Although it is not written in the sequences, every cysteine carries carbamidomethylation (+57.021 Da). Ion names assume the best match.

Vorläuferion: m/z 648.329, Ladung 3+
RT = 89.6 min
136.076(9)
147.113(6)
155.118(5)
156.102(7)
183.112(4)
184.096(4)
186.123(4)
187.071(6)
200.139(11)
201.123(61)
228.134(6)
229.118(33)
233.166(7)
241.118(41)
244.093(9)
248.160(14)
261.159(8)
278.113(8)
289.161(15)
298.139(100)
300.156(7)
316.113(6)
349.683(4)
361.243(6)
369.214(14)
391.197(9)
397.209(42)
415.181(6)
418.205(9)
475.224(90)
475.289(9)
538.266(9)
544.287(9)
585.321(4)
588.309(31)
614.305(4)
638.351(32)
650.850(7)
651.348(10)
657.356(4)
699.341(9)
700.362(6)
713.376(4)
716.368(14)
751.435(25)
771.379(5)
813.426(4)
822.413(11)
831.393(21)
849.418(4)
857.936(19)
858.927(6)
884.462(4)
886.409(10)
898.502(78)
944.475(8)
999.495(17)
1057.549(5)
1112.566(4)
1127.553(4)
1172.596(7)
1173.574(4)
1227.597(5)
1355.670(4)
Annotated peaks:
289.161 y3 +GGR
418.205 y4 +E
475.224 y5 +G
588.309 y6 +I
716.368 y7 +Q
831.393 y8 +D
944.475 y9 +L
1057.549 y10 +L
1172.596 y11 +D
650.850 y12(2+) +K
822.413 y15(2+) +DEV
857.936 y16(2+) +A
229.118 b2 +N(deam)L
300.156 b3 +A
415.181 b4 +D
771.379 b7 +EVK
886.409 b8 +D
999.495 b9 +L
1112.566 b10 +L
1227.597 b11 +D
614.305 b11(2+)
1355.670 b12 +Q
699.341 y7-NH3
349.683 y7-H2O(2+)
813.426 y15-H2O(2+)
849.418 y16-NH3(2+)
201.123 a2
187.071 int(AD)
244.093 int(DQ)
316.113 int(ADE)
651.348 y12(2+) M+1
Possible sequences: {"N(deam)LADEVKDLLDQIGEGGR": 0.98}
Chemical formula: C81H135N23O32; Explained intensity: 47%; Bonds covered: 13 of 17; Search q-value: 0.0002; Residues whose order the peaks leave open: N1-L2, E5-V6, G16-R18

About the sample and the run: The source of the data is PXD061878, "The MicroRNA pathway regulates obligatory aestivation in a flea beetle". The biological source of the sample is Psylliodes chrysocephalus. Conditions of this sample: material: whole body, adult females (pool of 4). Protease used: trypsin. Instrument and fragmentation method: Q Exactive, HCD.